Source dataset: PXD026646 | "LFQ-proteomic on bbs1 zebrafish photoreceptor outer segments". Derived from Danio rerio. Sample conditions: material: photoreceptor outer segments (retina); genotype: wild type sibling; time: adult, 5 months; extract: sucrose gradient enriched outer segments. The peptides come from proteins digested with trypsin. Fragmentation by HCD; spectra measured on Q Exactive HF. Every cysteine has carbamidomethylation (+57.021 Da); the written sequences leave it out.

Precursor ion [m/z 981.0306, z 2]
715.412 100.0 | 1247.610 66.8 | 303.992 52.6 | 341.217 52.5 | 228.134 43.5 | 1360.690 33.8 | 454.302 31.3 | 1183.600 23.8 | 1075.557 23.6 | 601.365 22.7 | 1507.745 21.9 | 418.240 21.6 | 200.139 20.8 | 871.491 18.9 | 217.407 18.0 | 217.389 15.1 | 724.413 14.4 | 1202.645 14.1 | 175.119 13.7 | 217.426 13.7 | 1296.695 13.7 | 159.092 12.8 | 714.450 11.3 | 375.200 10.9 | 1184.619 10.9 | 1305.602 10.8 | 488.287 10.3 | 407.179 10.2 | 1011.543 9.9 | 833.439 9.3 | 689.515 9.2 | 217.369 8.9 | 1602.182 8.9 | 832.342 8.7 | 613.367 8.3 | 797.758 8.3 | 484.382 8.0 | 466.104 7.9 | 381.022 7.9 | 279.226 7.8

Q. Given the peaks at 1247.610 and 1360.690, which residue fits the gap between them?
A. The distance between the peaks is 113.080, which fits the residue mass of leucine or isoleucine (L/I), 113.084.

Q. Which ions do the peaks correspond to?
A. y1 175.119, a2 200.139, b2 228.134, b3 341.217, y4 418.240, b4 454.302, b5 601.365, b6 714.450, y7 715.412, y9 871.491, y11 1075.557, y13-CH4SO 1183.600, y13 1247.610, y14-CH4SO 1296.695, y14 1360.690, y15 1507.745

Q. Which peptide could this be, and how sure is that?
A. NIILFLGDGM[+15.9949]GVPTVTAAR, 0.99

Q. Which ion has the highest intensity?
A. Ion y7 is the peak at m/z 715.412: the last 7 residues (PTVTAAR), charge 1+.